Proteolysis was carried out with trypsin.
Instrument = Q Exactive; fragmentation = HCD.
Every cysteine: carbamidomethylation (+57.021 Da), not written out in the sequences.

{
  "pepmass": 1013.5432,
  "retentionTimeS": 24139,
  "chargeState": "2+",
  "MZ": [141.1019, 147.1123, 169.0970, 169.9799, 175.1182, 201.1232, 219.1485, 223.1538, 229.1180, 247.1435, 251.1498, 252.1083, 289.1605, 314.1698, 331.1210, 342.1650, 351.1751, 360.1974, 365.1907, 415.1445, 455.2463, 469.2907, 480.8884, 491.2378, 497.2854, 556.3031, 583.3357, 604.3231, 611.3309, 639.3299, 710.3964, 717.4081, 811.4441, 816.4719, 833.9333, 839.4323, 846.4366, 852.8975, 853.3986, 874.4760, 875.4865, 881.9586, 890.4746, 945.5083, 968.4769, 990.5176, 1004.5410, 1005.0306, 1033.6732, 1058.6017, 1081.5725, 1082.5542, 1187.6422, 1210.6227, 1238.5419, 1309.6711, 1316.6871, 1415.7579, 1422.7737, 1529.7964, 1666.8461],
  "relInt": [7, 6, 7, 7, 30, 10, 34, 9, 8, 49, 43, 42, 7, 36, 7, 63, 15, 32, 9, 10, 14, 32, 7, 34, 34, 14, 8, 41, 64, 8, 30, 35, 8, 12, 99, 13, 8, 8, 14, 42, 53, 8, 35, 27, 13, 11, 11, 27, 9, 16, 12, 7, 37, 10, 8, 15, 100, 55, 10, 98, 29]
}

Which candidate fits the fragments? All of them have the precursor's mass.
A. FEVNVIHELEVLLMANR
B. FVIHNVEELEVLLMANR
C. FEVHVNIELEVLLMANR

B. b and y ions matched: 18 for A, 26 for B and 18 for C.

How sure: 99%
Peak identities: y1 175.1182, int. VE-CO 201.1232, a2 219.1485, int. IH-CO 223.1538, int. VE 229.1180, b2 247.1435, int. IH 251.1498, int. HN 252.1083, y2 289.1605, int. HNV 351.1751, y3 360.1974, int. IHN 365.1907, a4 469.2907, y4 491.2378, b4 497.2854, a5 583.3357, y5 604.3231, b5 611.3309, b6 710.3964, y6 717.4081, a7 811.4441, y7 816.4719, b14(2+) 833.9333, b7 839.4323, y15-NH3(2+) 881.9586, y15(2+) 890.4746, y8 945.5083, b8 968.4769, parent-H2O(2+) 1004.5410, parent-NH3(2+) 1005.0306, y9 1058.6017, b9 1081.5725, y10 1187.6422, b10 1210.6227, b11 1309.6711, y11 1316.6871, y12 1415.7579, b12 1422.7737, y13 1529.7964, y14 1666.8461